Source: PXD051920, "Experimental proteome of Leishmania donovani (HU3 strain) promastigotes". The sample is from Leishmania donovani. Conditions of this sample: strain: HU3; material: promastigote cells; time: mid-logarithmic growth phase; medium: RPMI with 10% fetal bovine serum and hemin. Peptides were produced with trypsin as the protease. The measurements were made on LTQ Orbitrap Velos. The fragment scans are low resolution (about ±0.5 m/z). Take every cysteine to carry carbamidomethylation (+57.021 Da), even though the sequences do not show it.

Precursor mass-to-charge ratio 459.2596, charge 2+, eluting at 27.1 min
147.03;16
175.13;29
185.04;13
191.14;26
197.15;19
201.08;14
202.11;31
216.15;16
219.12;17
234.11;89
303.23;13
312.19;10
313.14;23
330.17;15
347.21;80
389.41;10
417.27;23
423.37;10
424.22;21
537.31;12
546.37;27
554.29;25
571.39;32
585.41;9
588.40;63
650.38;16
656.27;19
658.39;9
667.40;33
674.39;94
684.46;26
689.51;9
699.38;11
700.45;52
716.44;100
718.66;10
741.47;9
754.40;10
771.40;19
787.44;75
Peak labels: 147.03 (y1), 234.11 (y2), 347.21 (y3), 588.40 (y5), 716.44 (y6), 202.11 (b2), 330.17 (b3), 684.46 (b6), 771.40 (b7), 216.15 (y2-H2O), 699.38 (y6-NH3), 185.04 (b2-NH3), 312.19 (b3-H2O), 313.14 (b3-NH3), 554.29 (b5-NH3), 754.40 (b7-NH3), 571.39 (b5 or y5-NH3)
Plausible peptides:
1. SNQQILSK	very high, 99%
Modifications: none
Elemental formula: C38H68N12O14
Neutral mass: 916.505 Da
Order not shown by the fragments: S1-N2, Q4-I5